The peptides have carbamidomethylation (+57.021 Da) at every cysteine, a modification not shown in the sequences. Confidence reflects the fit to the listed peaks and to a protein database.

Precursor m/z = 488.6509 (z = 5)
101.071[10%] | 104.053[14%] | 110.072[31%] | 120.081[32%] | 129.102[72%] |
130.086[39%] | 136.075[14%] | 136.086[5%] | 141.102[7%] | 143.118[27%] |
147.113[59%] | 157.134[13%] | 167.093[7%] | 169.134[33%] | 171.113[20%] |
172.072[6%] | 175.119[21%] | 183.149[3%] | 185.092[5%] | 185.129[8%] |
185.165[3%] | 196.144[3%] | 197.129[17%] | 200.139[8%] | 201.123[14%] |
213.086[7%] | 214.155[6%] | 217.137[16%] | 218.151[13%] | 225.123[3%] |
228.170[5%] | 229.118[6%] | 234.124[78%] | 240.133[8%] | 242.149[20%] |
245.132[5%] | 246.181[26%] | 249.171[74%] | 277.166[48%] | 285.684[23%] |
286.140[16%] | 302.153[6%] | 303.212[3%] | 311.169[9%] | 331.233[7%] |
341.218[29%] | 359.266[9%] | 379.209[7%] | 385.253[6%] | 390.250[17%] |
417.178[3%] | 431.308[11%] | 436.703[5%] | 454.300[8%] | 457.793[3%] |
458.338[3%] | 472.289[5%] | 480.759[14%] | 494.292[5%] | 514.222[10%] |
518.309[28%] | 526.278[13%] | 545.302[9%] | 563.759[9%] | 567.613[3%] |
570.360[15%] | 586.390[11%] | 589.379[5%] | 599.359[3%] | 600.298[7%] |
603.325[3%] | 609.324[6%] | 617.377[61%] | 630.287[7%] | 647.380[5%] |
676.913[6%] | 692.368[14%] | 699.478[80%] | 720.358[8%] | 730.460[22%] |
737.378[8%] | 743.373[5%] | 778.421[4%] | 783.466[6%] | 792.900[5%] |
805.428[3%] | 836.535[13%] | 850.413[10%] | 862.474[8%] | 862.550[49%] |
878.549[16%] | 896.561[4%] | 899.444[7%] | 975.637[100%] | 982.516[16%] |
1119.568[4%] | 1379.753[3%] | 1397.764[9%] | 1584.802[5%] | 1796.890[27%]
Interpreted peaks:
104.053,M immonium
110.072,H immonium
120.081,F immonium
175.119,y1
217.137,a2
245.132,b2
302.153,b3
303.212,y2
431.308,y3
647.380,y5
720.358,b14-H2O++
778.421,y6
792.900,y14++
850.413,y15++
982.516,y8
1119.568,y9
1584.802,y14
1796.890,y16
Leading candidate: IMGLDLPDGGHLTHGFMTDKKR - highly likely
Chemical formula: C106H171N31O31S2
Precursor mass error: -0.7 ppm
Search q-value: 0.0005
Protein's organism: Nematostella vectensis
Neutral mass: 2438.218 Da
Order not fixed by the main ion series: I1-M2, L4-L6, G9-T13, G15-F16, T18-D19

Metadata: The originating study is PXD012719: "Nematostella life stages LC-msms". The sample material stems from Nematostella vectensis. Proteolysis: trypsin. Acquisition instrument: Q Exactive. The software merged each recognised isotope cluster into one peak at charge 1.